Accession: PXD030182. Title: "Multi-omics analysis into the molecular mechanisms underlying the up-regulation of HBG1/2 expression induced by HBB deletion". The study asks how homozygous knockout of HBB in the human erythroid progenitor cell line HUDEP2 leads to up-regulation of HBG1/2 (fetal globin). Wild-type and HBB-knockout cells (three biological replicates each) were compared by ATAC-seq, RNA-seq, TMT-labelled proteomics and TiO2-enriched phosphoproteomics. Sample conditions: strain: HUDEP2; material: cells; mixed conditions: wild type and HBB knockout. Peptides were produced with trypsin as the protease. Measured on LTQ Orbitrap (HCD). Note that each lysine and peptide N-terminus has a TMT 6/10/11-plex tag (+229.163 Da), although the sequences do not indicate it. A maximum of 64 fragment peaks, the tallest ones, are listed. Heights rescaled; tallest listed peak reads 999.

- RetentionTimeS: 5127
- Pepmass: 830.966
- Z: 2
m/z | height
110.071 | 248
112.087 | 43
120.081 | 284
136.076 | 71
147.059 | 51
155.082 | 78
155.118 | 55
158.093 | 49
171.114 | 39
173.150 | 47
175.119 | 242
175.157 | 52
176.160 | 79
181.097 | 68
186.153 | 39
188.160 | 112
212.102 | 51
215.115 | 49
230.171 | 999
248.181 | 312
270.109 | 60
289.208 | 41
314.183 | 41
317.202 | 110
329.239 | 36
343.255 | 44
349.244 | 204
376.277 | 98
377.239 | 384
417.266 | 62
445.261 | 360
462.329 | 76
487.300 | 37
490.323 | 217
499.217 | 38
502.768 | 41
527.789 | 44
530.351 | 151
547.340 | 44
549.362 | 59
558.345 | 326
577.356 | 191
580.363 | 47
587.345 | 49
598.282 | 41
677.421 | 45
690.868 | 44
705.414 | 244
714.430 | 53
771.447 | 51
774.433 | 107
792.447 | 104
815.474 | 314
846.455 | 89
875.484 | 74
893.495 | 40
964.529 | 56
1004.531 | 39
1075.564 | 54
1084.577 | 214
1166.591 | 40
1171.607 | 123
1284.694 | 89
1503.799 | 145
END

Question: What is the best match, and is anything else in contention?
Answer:
1. FLSPGDTGAVGVVGR (secure, 99%)

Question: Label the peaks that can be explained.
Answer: immonium R-NH3 = 112.087, immonium F = 120.081, y1-NH3 = 158.093, y1 = 175.119, y2-NH3 = 215.115, cleaved tag = 230.171, internal-PGD = 270.109, y3-NH3 = 314.183, a1 = 349.244, b1 = 377.239, a2 = 462.329, y5 = 487.300, b2 = 490.323, internal-PGDTGA = 499.217, a3 = 549.362, b3 = 577.356, y8 = 714.430, y9 = 815.474, b6 = 846.455, b8 = 1004.531, b9 = 1075.564, y12 = 1084.577, y13 = 1171.607, y14 = 1284.694